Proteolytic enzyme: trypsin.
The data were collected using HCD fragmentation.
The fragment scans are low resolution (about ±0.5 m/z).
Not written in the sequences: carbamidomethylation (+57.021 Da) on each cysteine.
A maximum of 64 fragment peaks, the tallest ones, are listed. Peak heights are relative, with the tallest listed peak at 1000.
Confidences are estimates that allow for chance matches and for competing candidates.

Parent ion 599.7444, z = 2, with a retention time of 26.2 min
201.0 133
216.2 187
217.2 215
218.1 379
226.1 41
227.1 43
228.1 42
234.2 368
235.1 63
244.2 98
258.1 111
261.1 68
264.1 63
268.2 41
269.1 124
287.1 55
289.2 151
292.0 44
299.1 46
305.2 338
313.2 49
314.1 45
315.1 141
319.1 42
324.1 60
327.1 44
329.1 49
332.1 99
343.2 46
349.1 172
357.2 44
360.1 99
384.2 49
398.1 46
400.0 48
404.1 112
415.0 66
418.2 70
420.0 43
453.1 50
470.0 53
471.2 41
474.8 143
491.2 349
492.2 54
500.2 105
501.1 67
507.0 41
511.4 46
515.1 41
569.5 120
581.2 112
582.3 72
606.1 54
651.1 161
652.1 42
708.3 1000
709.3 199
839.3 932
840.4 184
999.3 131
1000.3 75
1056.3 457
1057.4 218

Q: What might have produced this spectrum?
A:
1) AAGCMGCWASK (confidence 99%)

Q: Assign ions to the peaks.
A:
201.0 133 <?>
216.2 187 <y2-H2O>
217.2 215 <?>
218.1 379 <?>
226.1 41 <?>
227.1 43 <?>
228.1 42 <?>
234.2 368 <y2>
235.1 63 <?>
244.2 98 <?>
258.1 111 <?>
261.1 68 <?>
264.1 63 <?>
268.2 41 <?>
269.1 124 <?>
287.1 55 <y3-H2O>
289.2 151 <?>
292.0 44 <?>
299.1 46 <?>
305.2 338 <y3>
313.2 49 <?>
314.1 45 <?>
315.1 141 <?>
319.1 42 <?>
324.1 60 <?>
327.1 44 <?>
329.1 49 <?>
332.1 99 <a4>
343.2 46 <?>
349.1 172 <?>
357.2 44 <?>
360.1 99 <b4>
384.2 49 <?>
398.1 46 <?>
400.0 48 <?>
404.1 112 <?>
415.0 66 <?>
418.2 70 <?>
420.0 43 <?>
453.1 50 <?>
470.0 53 <?>
471.2 41 <?>
474.8 143 <?>
491.2 349 <y4>
492.2 54 <y4 isotope>
500.2 105 <y8++>
501.1 67 <?>
507.0 41 <?>
511.4 46 <?>
515.1 41 <?>
569.5 120 <?>
581.2 112 <?>
582.3 72 <?>
606.1 54 <?>
651.1 161 <y5>
652.1 42 <y5 isotope>
708.3 1000 <y6>
709.3 199 <y6 isotope>
839.3 932 <y7>
840.4 184 <y7 isotope>
999.3 131 <y8>
1000.3 75 <y8 isotope>
1056.3 457 <y9>
1057.4 218 <y9 isotope>